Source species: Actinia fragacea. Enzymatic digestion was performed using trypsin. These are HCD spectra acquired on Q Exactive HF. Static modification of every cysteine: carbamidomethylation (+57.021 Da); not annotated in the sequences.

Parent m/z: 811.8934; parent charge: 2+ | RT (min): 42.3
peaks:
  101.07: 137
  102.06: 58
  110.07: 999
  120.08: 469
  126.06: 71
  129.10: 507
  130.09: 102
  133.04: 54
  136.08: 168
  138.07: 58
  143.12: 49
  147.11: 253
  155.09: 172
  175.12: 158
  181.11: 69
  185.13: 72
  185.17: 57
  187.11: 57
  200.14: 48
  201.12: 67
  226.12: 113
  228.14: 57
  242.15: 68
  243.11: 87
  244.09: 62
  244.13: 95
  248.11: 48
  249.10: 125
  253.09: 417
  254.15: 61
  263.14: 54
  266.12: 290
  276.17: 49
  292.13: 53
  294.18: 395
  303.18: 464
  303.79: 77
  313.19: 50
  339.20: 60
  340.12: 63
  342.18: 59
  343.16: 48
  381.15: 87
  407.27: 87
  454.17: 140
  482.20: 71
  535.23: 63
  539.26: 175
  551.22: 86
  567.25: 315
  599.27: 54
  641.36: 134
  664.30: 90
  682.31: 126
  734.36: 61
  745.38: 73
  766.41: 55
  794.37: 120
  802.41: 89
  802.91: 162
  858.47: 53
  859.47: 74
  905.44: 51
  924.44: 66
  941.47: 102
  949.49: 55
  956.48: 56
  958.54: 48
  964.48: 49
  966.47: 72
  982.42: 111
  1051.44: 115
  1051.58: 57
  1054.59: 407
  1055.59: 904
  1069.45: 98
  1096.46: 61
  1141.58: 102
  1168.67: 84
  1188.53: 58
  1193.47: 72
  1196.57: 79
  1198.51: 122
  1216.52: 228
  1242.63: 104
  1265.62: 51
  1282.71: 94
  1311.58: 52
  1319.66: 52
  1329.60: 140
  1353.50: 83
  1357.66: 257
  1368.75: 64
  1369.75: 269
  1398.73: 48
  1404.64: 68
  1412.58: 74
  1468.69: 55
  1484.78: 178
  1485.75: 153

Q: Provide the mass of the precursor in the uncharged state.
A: The expression (m/z − 1.00728) × 2 evaluates to 1621.772 Da.

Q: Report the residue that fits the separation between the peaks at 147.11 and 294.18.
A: Gap: 147.07 | Match: phenylalanine (F) | Residue mass: 147.07

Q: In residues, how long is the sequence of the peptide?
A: 14 residues.

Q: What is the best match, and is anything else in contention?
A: HQDTSIQGDSFIFK
ID confidence: 0.99

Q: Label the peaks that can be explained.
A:
  110.07 imm H
  129.10 y1-H2O
  120.08 imm F
  294.18 y2
  266.12 b2
  1357.66 y12
  147.11 y1
  1216.52 b11
  1329.60 b12
  101.07 imm Q
  641.36 y5
  682.31 b6
  249.10 b2-NH3
  1198.51 b11-H2O
  1051.44 b10-H2O
  982.42 b9
  1242.63 y11
  1141.58 y10
  941.47 y8
  130.09 y1-NH3
  1069.45 b10
  664.30 b6-H2O
  381.15 b3
  407.27 y3
  551.22 b5-H2O
  482.20 b4
  924.44 y8-NH3
  535.23 b10^2
  734.36 y13-H2O^2
  1188.53 a11
  1468.69 y13-NH3
  1311.58 b12-H2O
  276.17 y2-H2O
  248.11 b2-H2O